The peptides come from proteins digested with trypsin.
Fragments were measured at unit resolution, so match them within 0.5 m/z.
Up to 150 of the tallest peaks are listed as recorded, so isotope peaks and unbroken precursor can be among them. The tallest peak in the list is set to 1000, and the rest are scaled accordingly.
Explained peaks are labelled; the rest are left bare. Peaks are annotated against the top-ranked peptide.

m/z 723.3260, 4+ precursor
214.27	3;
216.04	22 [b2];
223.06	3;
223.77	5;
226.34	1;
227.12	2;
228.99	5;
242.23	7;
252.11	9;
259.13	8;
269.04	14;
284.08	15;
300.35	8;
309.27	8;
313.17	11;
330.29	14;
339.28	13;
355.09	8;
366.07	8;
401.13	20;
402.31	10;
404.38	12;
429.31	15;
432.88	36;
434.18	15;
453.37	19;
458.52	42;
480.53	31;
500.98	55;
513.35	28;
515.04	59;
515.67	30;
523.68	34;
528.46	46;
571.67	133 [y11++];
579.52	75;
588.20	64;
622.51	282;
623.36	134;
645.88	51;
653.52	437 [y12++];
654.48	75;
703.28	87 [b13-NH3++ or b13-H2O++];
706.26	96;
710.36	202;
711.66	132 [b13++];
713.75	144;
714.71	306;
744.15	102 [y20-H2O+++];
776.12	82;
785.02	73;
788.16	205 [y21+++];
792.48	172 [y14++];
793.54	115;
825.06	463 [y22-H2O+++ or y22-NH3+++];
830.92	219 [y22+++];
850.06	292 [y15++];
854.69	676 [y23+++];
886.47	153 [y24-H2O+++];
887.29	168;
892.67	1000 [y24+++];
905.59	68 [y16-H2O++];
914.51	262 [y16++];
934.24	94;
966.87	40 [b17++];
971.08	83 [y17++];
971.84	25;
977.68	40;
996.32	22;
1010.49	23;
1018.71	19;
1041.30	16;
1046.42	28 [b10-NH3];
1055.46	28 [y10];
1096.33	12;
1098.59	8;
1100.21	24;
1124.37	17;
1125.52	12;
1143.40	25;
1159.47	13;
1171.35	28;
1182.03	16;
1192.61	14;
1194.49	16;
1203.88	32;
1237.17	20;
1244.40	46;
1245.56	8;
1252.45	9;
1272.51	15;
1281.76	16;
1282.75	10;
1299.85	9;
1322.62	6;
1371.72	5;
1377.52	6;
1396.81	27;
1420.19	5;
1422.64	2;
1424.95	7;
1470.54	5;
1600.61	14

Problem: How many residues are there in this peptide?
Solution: 26 amino acid residues.

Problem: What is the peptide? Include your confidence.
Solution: TNNAQNGHLLEDDYYSPHGM[Oxidation]LANGSR 99%

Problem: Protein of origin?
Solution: Protein TANC2 (TANC2, Q9HCD6), residues 1906 to 1931.

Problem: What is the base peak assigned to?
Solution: m/z 892.67 is y24+++: the last 24 residues (NAQNGHLLEDDYYSPHGMLANGSR), charge 3+.

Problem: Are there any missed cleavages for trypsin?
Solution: None were missed.